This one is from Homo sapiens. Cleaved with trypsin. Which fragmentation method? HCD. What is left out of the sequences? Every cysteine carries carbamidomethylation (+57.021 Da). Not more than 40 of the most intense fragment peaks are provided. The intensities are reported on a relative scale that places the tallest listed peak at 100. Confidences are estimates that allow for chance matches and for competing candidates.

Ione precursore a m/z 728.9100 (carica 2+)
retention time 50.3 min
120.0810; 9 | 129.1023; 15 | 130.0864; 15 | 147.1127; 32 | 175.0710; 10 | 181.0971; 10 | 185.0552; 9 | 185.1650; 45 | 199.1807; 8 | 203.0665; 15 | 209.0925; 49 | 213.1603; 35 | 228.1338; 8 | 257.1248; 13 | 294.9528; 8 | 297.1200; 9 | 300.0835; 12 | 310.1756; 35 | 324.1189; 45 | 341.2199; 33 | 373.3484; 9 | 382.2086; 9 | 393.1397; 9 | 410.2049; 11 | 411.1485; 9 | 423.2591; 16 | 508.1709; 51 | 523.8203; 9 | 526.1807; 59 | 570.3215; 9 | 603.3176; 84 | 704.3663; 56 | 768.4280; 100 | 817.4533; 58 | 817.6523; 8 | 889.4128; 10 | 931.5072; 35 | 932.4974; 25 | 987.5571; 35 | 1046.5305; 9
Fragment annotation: 147.1127 -> y1, 603.3176 -> y5, 704.3663 -> y6, 817.4533 -> y7, 987.5571 -> y9, 213.1603 -> b2, 341.2199 -> b3, 129.1023 -> y1-H2O, 130.0864 -> y1-NH3, 185.1650 -> a2
Putative IDs:
  LVQQ(+0.98)GLLTPDMLK | leaning
  LVQQGLLTPDMLK picked at isotope +1 | doubtful
  LVQ(+0.98)QGLLTPDMLK | doubtful
Organism: Homo sapiens